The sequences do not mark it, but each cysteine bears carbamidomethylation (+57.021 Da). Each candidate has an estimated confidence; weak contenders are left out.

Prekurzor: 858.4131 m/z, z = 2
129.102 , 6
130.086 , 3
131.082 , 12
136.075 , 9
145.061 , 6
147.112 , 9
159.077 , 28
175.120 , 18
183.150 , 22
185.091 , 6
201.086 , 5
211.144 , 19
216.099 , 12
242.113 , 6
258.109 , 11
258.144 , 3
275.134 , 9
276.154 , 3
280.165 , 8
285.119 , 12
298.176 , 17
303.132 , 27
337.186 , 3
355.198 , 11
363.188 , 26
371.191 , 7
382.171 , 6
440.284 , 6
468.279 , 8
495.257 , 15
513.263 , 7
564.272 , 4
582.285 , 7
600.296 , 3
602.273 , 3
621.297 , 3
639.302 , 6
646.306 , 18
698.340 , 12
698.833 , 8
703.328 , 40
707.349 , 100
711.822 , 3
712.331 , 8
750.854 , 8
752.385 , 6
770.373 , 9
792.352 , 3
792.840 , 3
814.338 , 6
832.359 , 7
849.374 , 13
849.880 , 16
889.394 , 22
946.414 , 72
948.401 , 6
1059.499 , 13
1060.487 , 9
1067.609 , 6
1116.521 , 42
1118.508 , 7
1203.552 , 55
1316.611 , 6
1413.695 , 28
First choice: SAGSPLSGLGGEGPGESEK - firm
PTMs: none | Formula: C70H114N20O30 | Cleavages seen: 14 of 18 | Protein match: EMILIN-1 (EMILIN1, Q9Y6C2) | Residues: 159-177 | Protein's organism: Homo sapiens | Measured neutral mass: 1714.812 Da | Residues the ladder does not order: S1-A2, P5-L6, P14-E16
Peaks accounted for:
129.102 , 6 <y1-H2O>
130.086 , 3 <y1-NH3>
131.082 , 12 <a2>
136.075 , 9 <none>
145.061 , 6 <internal GS>
147.112 , 9 <y1>
159.077 , 28 <b2>
175.120 , 18 <none>
183.150 , 22 <internal PL-CO>
185.091 , 6 <internal SP>
201.086 , 5 <none>
211.144 , 19 <internal PL>
216.099 , 12 <b3>
242.113 , 6 <internal GSP>
258.109 , 11 <none>
258.144 , 3 <y2-H2O>
275.134 , 9 <a4>
276.154 , 3 <y2>
280.165 , 8 <internal SPL-H2O>
285.119 , 12 <b4-H2O>
298.176 , 17 <internal SPL>
303.132 , 27 <b4>
337.186 , 3 <none>
355.198 , 11 <internal GSPL>
363.188 , 26 <y3>
371.191 , 7 <none>
382.171 , 6 <b5-H2O>
440.284 , 6 <none>
468.279 , 8 <none>
495.257 , 15 <b6-H2O>
513.263 , 7 <b6>
564.272 , 4 <none>
582.285 , 7 <b7-H2O>
600.296 , 3 <b7>
602.273 , 3 <y13++>
621.297 , 3 <none>
639.302 , 6 <b8-H2O>
646.306 , 18 <y6>
698.340 , 12 <y15-H2O++>
698.833 , 8 <y15-NH3++>
703.328 , 40 <y7>
707.349 , 100 <y15++>
711.822 , 3 <none>
712.331 , 8 <none>
750.854 , 8 <y16++>
752.385 , 6 <b9-H2O>
770.373 , 9 <y17-H2O++>
792.352 , 3 <none>
792.840 , 3 <none>
814.338 , 6 <none>
832.359 , 7 <y8>
849.374 , 13 <none>
849.880 , 16 <none>
889.394 , 22 <y9>
946.414 , 72 <y10>
948.401 , 6 <none>
1059.499 , 13 <y11>
1060.487 , 9 <none>
1067.609 , 6 <none>
1116.521 , 42 <y12>
1118.508 , 7 <none>
1203.552 , 55 <y13>
1316.611 , 6 <none>
1413.695 , 28 <y15>

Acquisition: The origin of the sample is Homo sapiens. The sample: material: colorectal tissue, microdissected cells (FFPE); clinical group: cancer. Frag. method: HCD.